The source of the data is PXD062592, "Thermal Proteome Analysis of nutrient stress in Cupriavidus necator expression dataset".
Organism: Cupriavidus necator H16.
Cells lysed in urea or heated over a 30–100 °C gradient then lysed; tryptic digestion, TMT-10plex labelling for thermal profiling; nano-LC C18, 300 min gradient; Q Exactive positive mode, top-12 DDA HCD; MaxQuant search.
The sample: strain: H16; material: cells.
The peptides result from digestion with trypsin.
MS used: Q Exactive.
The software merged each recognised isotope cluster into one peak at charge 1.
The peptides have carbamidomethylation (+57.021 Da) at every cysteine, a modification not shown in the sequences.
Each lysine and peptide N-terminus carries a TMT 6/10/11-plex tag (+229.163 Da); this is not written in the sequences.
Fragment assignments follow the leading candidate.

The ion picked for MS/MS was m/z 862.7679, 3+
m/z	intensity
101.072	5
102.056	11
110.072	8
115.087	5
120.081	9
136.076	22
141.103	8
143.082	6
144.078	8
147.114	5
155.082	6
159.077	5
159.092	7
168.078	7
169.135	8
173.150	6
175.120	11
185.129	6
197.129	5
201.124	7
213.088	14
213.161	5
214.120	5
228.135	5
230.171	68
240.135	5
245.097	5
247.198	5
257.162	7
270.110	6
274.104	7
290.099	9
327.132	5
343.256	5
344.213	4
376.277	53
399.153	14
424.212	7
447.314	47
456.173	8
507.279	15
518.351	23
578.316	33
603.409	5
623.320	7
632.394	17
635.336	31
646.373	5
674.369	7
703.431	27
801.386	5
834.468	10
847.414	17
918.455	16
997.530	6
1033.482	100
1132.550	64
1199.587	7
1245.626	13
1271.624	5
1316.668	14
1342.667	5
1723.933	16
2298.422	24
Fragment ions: 376.28 y(1) +K, 447.31 y(2) +A, 518.35 y(3) +A, 632.39 y(4) +N, 703.43 y(5) +A, 834.47 y(6) +M, 997.53 y(7) +Y, 1199.59 y(9) +SD, 344.21 b(2) +GG, 507.28 b(3) +Y, 578.32 b(4) +A, 635.34 b(5) +G, 847.41 b(7) +PD, 918.46 b(8) +A, 1033.48 b(9) +D, 1132.55 b(10) +V, 1245.63 b(11) +I, 1316.67 b(12) +A, 115.09 internal AA-CO, 143.08 internal AA, 155.08 internal GP, 159.08 internal AS, 185.13 internal IA, 213.09 internal PD, 213.16 internal VI, 270.11 internal GPD, 274.10 internal ASD, 399.15 internal PDAD, 136.08 imm(Y), 230.17 cleaved tag
Sequence: GGYAGPDADVIAASDYMANAAK (secure)
PTMs: only the fixed ones
Calculated monoisotopic mass: 2585.2837 Da
Precursor mass error: -0.7 ppm
Backbone bonds with an ion: 18 of 21
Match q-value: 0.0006
Protein: Cytochrome c5 family protein (H16_A3614, Q0K5Q0)
Organism: Cupriavidus necator
Order taken from the database: G1-G2, P6-D7, S14-D15